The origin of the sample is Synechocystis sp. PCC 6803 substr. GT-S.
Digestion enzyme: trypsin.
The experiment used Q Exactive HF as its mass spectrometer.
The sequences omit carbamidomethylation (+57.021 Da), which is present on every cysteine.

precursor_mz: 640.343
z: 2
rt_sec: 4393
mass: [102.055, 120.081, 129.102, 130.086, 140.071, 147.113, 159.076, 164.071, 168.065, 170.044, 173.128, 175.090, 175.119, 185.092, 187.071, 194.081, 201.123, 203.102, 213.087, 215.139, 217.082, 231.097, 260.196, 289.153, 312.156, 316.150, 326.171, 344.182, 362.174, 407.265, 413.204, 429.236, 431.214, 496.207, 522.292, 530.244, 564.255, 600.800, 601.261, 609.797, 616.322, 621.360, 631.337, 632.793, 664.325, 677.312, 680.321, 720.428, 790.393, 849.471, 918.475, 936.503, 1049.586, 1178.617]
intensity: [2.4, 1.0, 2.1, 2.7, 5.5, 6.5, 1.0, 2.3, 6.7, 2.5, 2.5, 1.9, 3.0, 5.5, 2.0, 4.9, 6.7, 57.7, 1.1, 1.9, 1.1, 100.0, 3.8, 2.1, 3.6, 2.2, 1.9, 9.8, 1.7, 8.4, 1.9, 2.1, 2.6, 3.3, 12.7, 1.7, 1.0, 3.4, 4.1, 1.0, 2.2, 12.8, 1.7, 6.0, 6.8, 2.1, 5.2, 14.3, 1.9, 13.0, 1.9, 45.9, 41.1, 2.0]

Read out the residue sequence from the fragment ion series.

The precursor sits at m/z 640.343 with charge 2+, so the neutral mass is 1278.671 Da.

Take water plus a proton (19.018) as the start and read the y series from the C-terminus:
y1 147.113: +128.095 = K
y2 260.196: +113.083 = L/I
y3 407.265: +147.069 = F
y4 522.292: +115.027 = D
y5 621.360: +99.068 = V
y6 720.428: +99.068 = V
y7 849.471: +129.043 = E
y8 936.503: +87.032 = S
y9 1049.586: +113.083 = L/I
From the last y ion to the intact peptide (MH+): 230.09 = a gap consistent with E + T, or M + V

b ladder as read from the N-terminus, with a proton (1.007) as the base:
b2 231.097: +230.090 = a gap consistent with E + T, or M + V
b3 344.182: +113.085 = L/I
b4 431.214: +87.032 = S

What the steps support is {230.090}LSEVVDFLK; they leave the rest open. Each L may be isoleucine.

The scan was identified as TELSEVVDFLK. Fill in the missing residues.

230.090: TE, 230.090 by calculation
Peptide mass: 1278.671 Da (calculated).

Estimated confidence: firm
Identified fragments:
- b2, 231.10
- a2, 203.10
- y8, 936.50
- y9, 1049.59
- y6, 720.43
- y7, 849.47
- y5, 621.36
- y4, 522.29
- b3, 344.18
- y3, 407.27
- internal LS, 201.12
- y1, 147.11
- y2, 260.20
- y1-NH3, 130.09
- b4, 431.21
- internal LS-CO, 173.13
- Imm-E, 102.06
- internal SEV, 316.15
- internal LSEV, 429.24
- y1-H2O, 129.10
- b3-H2O, 326.17
- b4-H2O, 413.20
- precursor-H2O^2, 631.34
- internal SE, 217.08
- b2-H2O, 213.09
- Imm-F, 120.08